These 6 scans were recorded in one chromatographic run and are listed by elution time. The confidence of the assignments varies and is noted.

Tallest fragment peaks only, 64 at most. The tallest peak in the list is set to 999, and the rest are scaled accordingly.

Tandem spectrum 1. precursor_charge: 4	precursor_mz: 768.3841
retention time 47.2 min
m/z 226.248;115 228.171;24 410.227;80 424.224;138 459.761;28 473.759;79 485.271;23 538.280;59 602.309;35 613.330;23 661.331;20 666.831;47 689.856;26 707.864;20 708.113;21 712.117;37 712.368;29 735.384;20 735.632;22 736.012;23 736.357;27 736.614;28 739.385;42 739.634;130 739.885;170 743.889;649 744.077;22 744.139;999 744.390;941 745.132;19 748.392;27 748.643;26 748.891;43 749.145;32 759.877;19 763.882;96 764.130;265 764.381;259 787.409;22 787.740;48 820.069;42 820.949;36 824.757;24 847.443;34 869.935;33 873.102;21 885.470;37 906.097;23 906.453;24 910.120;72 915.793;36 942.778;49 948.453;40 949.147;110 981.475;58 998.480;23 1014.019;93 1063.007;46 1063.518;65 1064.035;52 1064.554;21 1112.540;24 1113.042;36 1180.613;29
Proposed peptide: KVQEQPHVEQESAFSTRPS[+79.9663]PARPVSAK
Match confidence: 30%
Alternative assignments: KVQEQPHVEQESAFSTRPSPARPVS[+79.9663]AK (confidence 30%); KVQEQPHVEQESAFS[+79.9663]TRPSPARPVSAK (confidence 10%); KVQEQPHVEQES[+79.9663]AFSTRPSPARPVSAK (confidence 10%); none of these (confidence 20%)
Interpreted peaks, assuming the first:
m/z 226.248;115[unknown] 228.171;24[b2+] 410.227;80[unknown] 424.224;138[b7++] 459.761;28[unknown] 473.759;79[b8++] 485.271;23[b4+] 538.280;59[b9++] 602.309;35[b10++] 613.330;23[b5+] 661.331;20[b17+++] 666.831;47[b11++] 689.856;26[unknown] 707.864;20[unknown] 708.113;21[unknown] 712.117;37[unknown] 712.368;29[unknown] 735.384;20[unknown] 735.632;22[unknown] 736.012;23[unknown] 736.357;27[y26++++] 736.614;28[y26++++ iso1] 739.385;42[unknown] 739.634;130[unknown] 739.885;170[unknown] 743.889;649[parent-H3PO4++++] 744.077;22[unknown] 744.139;999[parent-H3PO4++++ iso1] 744.390;941[parent-H3PO4++++ iso2] 745.132;19[unknown] 748.392;27[unknown] 748.643;26[unknown] 748.891;43[unknown] 749.145;32[unknown] 759.877;19[unknown] 763.882;96[parent-H2O++++] 764.130;265[parent-NH3++++] 764.381;259[parent-NH3++++ iso1] 787.409;22[unknown] 787.740;48[unknown] 820.069;42[y22+++] 820.949;36[y16-H3PO4++] 824.757;24[unknown] 847.443;34[b7+] 869.935;33[y16++] 873.102;21[unknown] 885.470;37[y17-H3PO4++] 906.097;23[unknown] 906.453;24[unknown] 910.120;72[unknown] 915.793;36[unknown] 942.778;49[unknown] 948.453;40[y25+++] 949.147;110[unknown] 981.475;58[y26+++] 998.480;23[y18++] 1014.019;93[y19-H3PO4++] 1063.007;46[y19++] 1063.518;65[y19++ iso1] 1064.035;52[unknown] 1064.554;21[unknown] 1112.540;24[y20++] 1113.042;36[y20++ iso1] 1180.613;29[y22-H3PO4++]

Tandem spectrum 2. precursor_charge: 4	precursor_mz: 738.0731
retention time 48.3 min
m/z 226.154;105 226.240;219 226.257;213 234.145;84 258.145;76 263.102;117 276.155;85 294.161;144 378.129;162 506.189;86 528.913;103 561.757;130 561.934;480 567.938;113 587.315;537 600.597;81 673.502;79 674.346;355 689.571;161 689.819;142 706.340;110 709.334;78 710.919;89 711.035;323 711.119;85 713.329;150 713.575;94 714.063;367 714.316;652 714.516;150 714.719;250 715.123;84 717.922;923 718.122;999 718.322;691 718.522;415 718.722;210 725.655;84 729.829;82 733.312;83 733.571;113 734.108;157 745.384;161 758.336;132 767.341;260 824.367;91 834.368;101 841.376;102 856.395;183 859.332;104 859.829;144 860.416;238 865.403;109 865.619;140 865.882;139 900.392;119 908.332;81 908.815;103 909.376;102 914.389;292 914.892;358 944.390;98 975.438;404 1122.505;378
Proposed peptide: KPPPPPPHTSSS[+79.9663]SSS[+79.9663]PVFDDASPQQSK
Match confidence: 10%
Alternative assignments: KPPPPPPHTSS[+79.9663]SSSS[+79.9663]PVFDDASPQQSK (confidence 10%); KPPPPPPHTSSSS[+79.9663]SS[+79.9663]PVFDDASPQQSK (confidence 10%); KPPPPPPHTS[+79.9663]SSSSS[+79.9663]PVFDDASPQQSK (confidence 10%); none of these (confidence 60%)
Interpreted peaks, assuming the first:
m/z 226.154;105[b2+] 226.240;219[unknown] 226.257;213[unknown] 234.145;84[y2+] 258.145;76[unknown] 263.102;117[unknown] 276.155;85[unknown] 294.161;144[y5++] 378.129;162[FDD internal] 506.189;86[unknown] 528.913;103[unknown] 561.757;130[y10++] 561.934;480[unknown] 567.938;113[unknown] 587.315;537[y5+] 600.597;81[unknown] 673.502;79[unknown] 674.346;355[y6+] 689.571;161[unknown] 689.819;142[unknown] 706.340;110[unknown] 709.334;78[unknown] 710.919;89[unknown] 711.035;323[unknown] 711.119;85[unknown] 713.329;150[unknown] 713.575;94[parent-H3PO4++++] 714.063;367[unknown] 714.316;652[unknown] 714.516;150[unknown] 714.719;250[unknown] 715.123;84[unknown] 717.922;923[unknown] 718.122;999[unknown] 718.322;691[unknown] 718.522;415[unknown] 718.722;210[unknown] 725.655;84[unknown] 729.829;82[unknown] 733.312;83[unknown] 733.571;113[parent-H2O++++] 734.108;157[unknown] 745.384;161[y7+] 758.336;132[unknown] 767.341;260[b15-H3PO4++] 824.367;91[unknown] 834.368;101[unknown] 841.376;102[unknown] 856.395;183[unknown] 859.332;104[unknown] 859.829;144[unknown] 860.416;238[y8+] 865.403;109[b17-H3PO4++] 865.619;140[unknown] 865.882;139[unknown] 900.392;119[unknown] 908.332;81[unknown] 908.815;103[unknown] 909.376;102[unknown] 914.389;292[b17++] 914.892;358[b17++ iso1] 944.390;98[unknown] 975.438;404[y9+] 1122.505;378[y10+]

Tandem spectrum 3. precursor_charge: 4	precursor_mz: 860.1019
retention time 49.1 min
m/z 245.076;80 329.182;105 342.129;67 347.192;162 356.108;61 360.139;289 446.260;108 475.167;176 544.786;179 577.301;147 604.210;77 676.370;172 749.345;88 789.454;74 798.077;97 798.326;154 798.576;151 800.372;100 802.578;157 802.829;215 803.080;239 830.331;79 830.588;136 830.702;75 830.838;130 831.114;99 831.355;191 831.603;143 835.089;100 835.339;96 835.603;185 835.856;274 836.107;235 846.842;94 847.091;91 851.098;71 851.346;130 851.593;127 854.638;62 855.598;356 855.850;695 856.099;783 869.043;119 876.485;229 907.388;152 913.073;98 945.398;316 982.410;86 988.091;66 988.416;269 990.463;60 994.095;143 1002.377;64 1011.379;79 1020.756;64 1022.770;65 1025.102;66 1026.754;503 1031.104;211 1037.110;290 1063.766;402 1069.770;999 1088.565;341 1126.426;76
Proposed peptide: TEEDENDDEDHEHKDDKTS[+79.9663]PDSIVMVEAK
Match confidence: 85%
Alternative assignments: TEEDENDDEDHEHKDDKT[+79.9663]SPDSIVMVEAK (confidence 15%)
Interpreted peaks, assuming the first:
m/z 245.076;80[ED internal] 329.182;105[y3-H2O+] 342.129;67[b3-H2O+] 347.192;162[y3+] 356.108;61[unknown] 360.139;289[b3+] 446.260;108[y4+] 475.167;176[b4+] 544.786;179[y10++] 577.301;147[y5+] 604.210;77[b5+] 676.370;172[y6+] 749.345;88[y19+++] 789.454;74[y7+] 798.077;97[unknown] 798.326;154[unknown] 798.576;151[unknown] 800.372;100[y14++] 802.578;157[y27++++] 802.829;215[y27++++ iso1] 803.080;239[y27++++ iso2] 830.331;79[unknown] 830.588;136[unknown] 830.702;75[y21+++] 830.838;130[unknown] 831.114;99[unknown] 831.355;191[unknown] 831.603;143[unknown] 835.089;100[unknown] 835.339;96[unknown] 835.603;185[parent-H3PO4++++] 835.856;274[parent-H3PO4++++ iso1] 836.107;235[parent-H3PO4++++ iso2] 846.842;94[unknown] 847.091;91[unknown] 851.098;71[unknown] 851.346;130[unknown] 851.593;127[unknown] 854.638;62[b21+++] 855.598;356[parent-H2O++++] 855.850;695[parent-NH3++++] 856.099;783[parent-NH3++++ iso1] 869.043;119[y22+++] 876.485;229[y8+] 907.388;152[y23+++] 913.073;98[unknown] 945.398;316[y24+++] 982.410;86[unknown] 988.091;66[unknown] 988.416;269[y25+++] 990.463;60[y17++] 994.095;143[unknown] 1002.377;64[unknown] 1011.379;79[unknown] 1020.756;64[unknown] 1022.770;65[unknown] 1025.102;66[unknown] 1026.754;503[y26+++] 1031.104;211[unknown] 1037.110;290[unknown] 1063.766;402[unknown] 1069.770;999[y27+++] 1088.565;341[y10+] 1126.426;76[b19-H3PO4++]

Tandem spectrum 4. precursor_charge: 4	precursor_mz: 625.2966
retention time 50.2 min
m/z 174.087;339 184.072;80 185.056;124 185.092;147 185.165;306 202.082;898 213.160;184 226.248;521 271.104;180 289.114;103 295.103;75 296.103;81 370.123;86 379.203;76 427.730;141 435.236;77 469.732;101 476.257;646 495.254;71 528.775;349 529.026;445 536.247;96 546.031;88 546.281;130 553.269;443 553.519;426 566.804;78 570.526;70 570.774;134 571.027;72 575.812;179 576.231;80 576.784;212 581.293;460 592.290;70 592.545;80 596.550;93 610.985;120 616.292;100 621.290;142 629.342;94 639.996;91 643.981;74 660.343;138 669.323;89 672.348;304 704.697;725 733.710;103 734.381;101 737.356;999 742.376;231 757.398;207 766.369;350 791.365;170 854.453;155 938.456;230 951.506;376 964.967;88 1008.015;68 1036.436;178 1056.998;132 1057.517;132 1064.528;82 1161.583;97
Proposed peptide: NSSPPSPLHPAASHS[+79.9663]PPPPQPYR
Match confidence: 60%
Alternative assignments: NSSPPSPLHPAAS[+79.9663]HSPPPPQPYR (confidence 25%)
Interpreted peaks, assuming the first:
m/z 174.087;339[a2+] 184.072;80[b2-H2O+] 185.056;124[b2-NH3+] 185.092;147[SP internal] 185.165;306[unknown] 202.082;898[b2+] 213.160;184[unknown] 226.248;521[unknown] 271.104;180[b3-H2O+] 289.114;103[b3+] 295.103;75[unknown] 296.103;81[unknown] 370.123;86[unknown] 379.203;76[y6++] 427.730;141[y7++] 435.236;77[y3+] 469.732;101[unknown] 476.257;646[y8++] 495.254;71[unknown] 528.775;349[unknown] 529.026;445[unknown] 536.247;96[unknown] 546.031;88[unknown] 546.281;130[unknown] 553.269;443[y20++++] 553.519;426[y20++++ iso1] 566.804;78[unknown] 570.526;70[unknown] 570.774;134[unknown] 571.027;72[unknown] 575.812;179[unknown] 576.231;80[unknown] 576.784;212[unknown] 581.293;460[unknown] 592.290;70[unknown] 592.545;80[unknown] 596.550;93[unknown] 610.985;120[unknown] 616.292;100[unknown] 621.290;142[unknown] 629.342;94[PPSPLH internal] 639.996;91[unknown] 643.981;74[unknown] 660.343;138[y5+] 669.323;89[unknown] 672.348;304[unknown] 704.697;725[unknown] 733.710;103[unknown] 734.381;101[unknown] 737.356;999[y20+++] 742.376;231[y14-H3PO4++] 757.398;207[y6+] 766.369;350[y21+++] 791.365;170[y14++] 854.453;155[y7+] 938.456;230[unknown] 951.506;376[y8+] 964.967;88[y17++] 1008.015;68[y19-H3PO4++] 1036.436;178[unknown] 1056.998;132[y19++] 1057.517;132[unknown] 1064.528;82[unknown] 1161.583;97[unknown]

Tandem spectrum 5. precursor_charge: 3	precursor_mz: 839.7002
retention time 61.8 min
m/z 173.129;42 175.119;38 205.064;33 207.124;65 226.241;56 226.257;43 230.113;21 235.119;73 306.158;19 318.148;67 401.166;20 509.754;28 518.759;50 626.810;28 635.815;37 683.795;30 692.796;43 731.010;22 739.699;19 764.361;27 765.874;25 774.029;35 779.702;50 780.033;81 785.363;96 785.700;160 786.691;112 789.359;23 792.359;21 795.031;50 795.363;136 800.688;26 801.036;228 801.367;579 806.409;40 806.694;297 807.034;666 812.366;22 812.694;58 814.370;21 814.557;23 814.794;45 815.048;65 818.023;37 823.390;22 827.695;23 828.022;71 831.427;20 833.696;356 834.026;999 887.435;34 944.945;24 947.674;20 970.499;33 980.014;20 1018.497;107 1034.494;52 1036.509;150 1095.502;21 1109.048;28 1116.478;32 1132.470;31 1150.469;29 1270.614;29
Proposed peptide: QTTS[+79.9663]MDKDM[+15.9949]IPHPTSGSTLSMR
Match confidence: 45%
Alternative assignments: QTT[+79.9663]SMDKDM[+15.9949]IPHPTSGSTLSMR (confidence 40%)
Interpreted peaks, assuming the first:
m/z 173.129;42[unknown] 175.119;38[y1+] 205.064;33[unknown] 207.124;65[PH-CO internal] 226.241;56[unknown] 226.257;43[unknown] 230.113;21[b2+] 235.119;73[PH internal] 306.158;19[y2+] 318.148;67[unknown] 401.166;20[unknown] 509.754;28[y10-H2O++] 518.759;50[y10++] 626.810;28[y12-H2O++] 635.815;37[y12++] 683.795;30[unknown] 692.796;43[unknown] 731.010;22[unknown] 739.699;19[unknown] 764.361;27[unknown] 765.874;25[y14++] 774.029;35[unknown] 779.702;50[unknown] 780.033;81[unknown] 785.363;96[unknown] 785.700;160[unknown] 786.691;112[unknown] 789.359;23[unknown] 792.359;21[unknown] 795.031;50[unknown] 795.363;136[unknown] 800.688;26[unknown] 801.036;228[unknown] 801.367;579[unknown] 806.409;40[unknown] 806.694;297[unknown] 807.034;666[parent-H3PO4+++] 812.366;22[unknown] 812.694;58[unknown] 814.370;21[unknown] 814.557;23[unknown] 814.794;45[unknown] 815.048;65[unknown] 818.023;37[unknown] 823.390;22[y15++] 827.695;23[unknown] 828.022;71[unknown] 831.427;20[unknown] 833.696;356[parent-H2O+++] 834.026;999[parent-NH3+++] 887.435;34[y16++] 944.945;24[y17++] 947.674;20[unknown] 970.499;33[unknown] 980.014;20[unknown] 1018.497;107[y10-H2O+] 1034.494;52[unknown] 1036.509;150[y10+] 1095.502;21[y20-H3PO4++] 1109.048;28[unknown] 1116.478;32[unknown] 1132.470;31[unknown] 1150.469;29[unknown] 1270.614;29[y12+]

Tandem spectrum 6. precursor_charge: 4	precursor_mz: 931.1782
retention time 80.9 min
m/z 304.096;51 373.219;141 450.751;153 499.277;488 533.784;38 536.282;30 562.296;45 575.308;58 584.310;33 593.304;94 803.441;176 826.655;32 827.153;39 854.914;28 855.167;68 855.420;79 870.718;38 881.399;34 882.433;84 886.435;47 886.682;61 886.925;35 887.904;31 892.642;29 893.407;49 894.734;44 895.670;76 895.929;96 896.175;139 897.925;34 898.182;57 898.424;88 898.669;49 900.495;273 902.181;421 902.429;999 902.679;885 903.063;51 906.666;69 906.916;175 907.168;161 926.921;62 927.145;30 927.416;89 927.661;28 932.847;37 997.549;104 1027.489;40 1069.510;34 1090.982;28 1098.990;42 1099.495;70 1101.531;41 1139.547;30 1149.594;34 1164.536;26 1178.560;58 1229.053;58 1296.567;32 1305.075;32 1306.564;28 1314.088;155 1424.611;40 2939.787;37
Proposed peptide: [+42.0106]-M[+15.9949]NPSEQNHLSVEKPSQTSSGPYTS[+79.9663]PPPIGYPTR
Match confidence: 90%
Interpreted peaks:
m/z 304.096;51[b2+] 373.219;141[y3+] 450.751;153[y8++] 499.277;488[y9++] 533.784;38[y10-H3PO4++] 536.282;30[y4+] 562.296;45[unknown] 575.308;58[unknown] 584.310;33[y11-H3PO4++] 593.304;94[y5+] 803.441;176[y7+] 826.655;32[unknown] 827.153;39[unknown] 854.914;28[unknown] 855.167;68[unknown] 855.420;79[unknown] 870.718;38[unknown] 881.399;34[unknown] 882.433;84[unknown] 886.435;47[unknown] 886.682;61[unknown] 886.925;35[unknown] 887.904;31[unknown] 892.642;29[unknown] 893.407;49[unknown] 894.734;44[unknown] 895.670;76[unknown] 895.929;96[unknown] 896.175;139[unknown] 897.925;34[unknown] 898.182;57[unknown] 898.424;88[unknown] 898.669;49[unknown] 900.495;273[y8+] 902.181;421[unknown] 902.429;999[unknown] 902.679;885[unknown] 903.063;51[unknown] 906.666;69[unknown] 906.916;175[unknown] 907.168;161[unknown] 926.921;62[parent-NH3++++] 927.145;30[unknown] 927.416;89[unknown] 927.661;28[unknown] 932.847;37[unknown] 997.549;104[y9+] 1027.489;40[unknown] 1069.510;34[unknown] 1090.982;28[unknown] 1098.990;42[b20++] 1099.495;70[b20++ iso1] 1101.531;41[unknown] 1139.547;30[unknown] 1149.594;34[unknown] 1164.536;26[y10+] 1178.560;58[unknown] 1229.053;58[b22++] 1296.567;32[unknown] 1305.075;32[unknown] 1306.564;28[unknown] 1314.088;155[b24-H3PO4++] 1424.611;40[b12+] 2939.787;37[unknown]

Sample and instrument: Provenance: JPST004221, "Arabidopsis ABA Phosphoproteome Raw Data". The specimen is from Arabidopsis thaliana. Conditions of this sample: strain: Col-0; genotype: wild type; material: root; treatment: abscisic acid (ABA); dose: 50 µM; time: 0 min; extract: phosphopeptide enrichment (HAMMOC). Proteins were subjected to digestion with trypsin. The peptide ions were fragmented by HCD; the mass spectrometer was Q Exactive.